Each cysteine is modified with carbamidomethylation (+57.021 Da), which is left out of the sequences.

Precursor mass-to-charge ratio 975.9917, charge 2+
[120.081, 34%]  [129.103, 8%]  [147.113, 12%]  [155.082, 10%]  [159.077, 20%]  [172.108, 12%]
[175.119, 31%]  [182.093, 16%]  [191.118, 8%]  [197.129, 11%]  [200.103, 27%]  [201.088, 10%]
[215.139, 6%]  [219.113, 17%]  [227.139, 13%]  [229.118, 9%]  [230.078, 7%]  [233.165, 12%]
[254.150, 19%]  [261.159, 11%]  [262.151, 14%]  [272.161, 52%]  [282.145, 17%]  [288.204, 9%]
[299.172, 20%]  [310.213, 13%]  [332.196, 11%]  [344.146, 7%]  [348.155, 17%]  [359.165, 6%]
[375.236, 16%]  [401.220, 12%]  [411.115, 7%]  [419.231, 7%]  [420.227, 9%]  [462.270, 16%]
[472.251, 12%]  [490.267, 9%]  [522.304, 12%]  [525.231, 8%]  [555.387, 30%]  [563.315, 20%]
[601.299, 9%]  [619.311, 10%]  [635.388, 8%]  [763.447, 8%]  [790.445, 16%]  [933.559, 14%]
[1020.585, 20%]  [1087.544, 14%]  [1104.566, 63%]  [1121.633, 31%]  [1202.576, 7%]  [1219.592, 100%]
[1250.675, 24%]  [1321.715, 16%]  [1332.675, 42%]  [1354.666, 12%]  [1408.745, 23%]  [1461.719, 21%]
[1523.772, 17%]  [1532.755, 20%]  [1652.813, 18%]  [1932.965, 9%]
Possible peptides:
#1 QAVEDSAETSGLQLFISR - very high, 99%
Modifications: none
Monoisotopic mass: 1949.9694 Da
Matched intensity: 35%
Bond coverage: 15 of 17
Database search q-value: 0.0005
Order taken from the database: Q1-A2, G11-L12
Explained peaks: 120.081 immonium F; 175.119 y1+; 1121.633 y10+; 200.103 b2+; 1250.675 y11+; 1408.745 y13+; 299.172 b3+; 1020.585 y9+; 1652.813 y15+; 1523.772 y14+; 282.145 b3-NH3+; 1321.715 y12+; 375.236 y3+; 182.093 b2-H2O+; 262.151 y2+; 933.559 y8+; 172.108 a2+; 522.304 y4+; 525.231 b5-H2O+; 635.388 y5+; 763.447 y6+; 344.146 internal VED

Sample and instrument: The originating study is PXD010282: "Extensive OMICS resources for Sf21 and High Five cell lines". The study covers Spodoptera frugiperda and Trichoplusia ni. Proteogenomic resource study building genome assemblies and gene predictions for the insect cell lines Sf21 (Spodoptera frugiperda) and High Five (Trichoplusia ni). Deep proteomes of each cell line were acquired to validate predicted genes; there is no experimental treatment. Conditions of this sample: strain: Sf21; material: cells; extract: tryptic peptides, high pH reversed-phase prefractionated; method: MaxQuant Andromeda peak list, HCD FTMS. The proteins had been digested by trypsin. Charge deconvolution was applied to those fragments whose charge was readable.